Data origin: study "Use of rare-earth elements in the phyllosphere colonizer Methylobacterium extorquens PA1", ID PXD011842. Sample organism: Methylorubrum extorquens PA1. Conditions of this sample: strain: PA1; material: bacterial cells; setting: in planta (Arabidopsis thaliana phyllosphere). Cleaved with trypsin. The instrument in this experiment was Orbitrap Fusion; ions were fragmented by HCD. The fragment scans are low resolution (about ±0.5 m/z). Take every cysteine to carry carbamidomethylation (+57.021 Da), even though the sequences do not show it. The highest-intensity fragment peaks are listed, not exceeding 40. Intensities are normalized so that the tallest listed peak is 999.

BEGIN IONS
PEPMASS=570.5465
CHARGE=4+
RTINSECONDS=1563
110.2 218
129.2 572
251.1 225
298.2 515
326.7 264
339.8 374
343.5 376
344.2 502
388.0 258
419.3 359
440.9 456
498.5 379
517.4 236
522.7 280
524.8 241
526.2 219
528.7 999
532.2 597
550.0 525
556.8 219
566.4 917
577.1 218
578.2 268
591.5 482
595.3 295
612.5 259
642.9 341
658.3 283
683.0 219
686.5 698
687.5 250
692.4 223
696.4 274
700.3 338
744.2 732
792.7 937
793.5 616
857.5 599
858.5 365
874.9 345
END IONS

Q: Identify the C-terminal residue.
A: Residue: lysine (K).

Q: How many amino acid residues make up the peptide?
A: 22 residues in total.

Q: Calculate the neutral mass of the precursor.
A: 2278.157 Da; that is (m/z − 1.00728) times 4.

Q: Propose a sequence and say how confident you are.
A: HLKTDTPSDADLKGNPGIGQSK 0.99

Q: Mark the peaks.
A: 110.2: immonium H | 129.2: y1-H2O | 251.1: b2 | 298.2: b5++ | 419.3: y4 | 440.9: b8++ | 498.5: b9++ | 528.7: y16+++ | 532.2: y5 or b15+++ | 550.0: y11++ | 566.4: p-H2O++++ | 578.2: b5-NH3 | 591.5: b11++ | 595.3: b5 | 642.9: y13++ | 683.0: b20+++ | 686.5: y7 | 687.5: y7 13C | 696.4: b6 | 700.3: y14++ | 744.2: y15++ | 792.7: y16++ | 857.5: y9 | 858.5: y9 13C | 874.9: b17++

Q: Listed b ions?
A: b2, b5, b6, b8, b9, b11, b17 and b20.

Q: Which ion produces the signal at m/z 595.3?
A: m/z 595.3 = b5; the first 5 residues (HLKTD), charge 1+.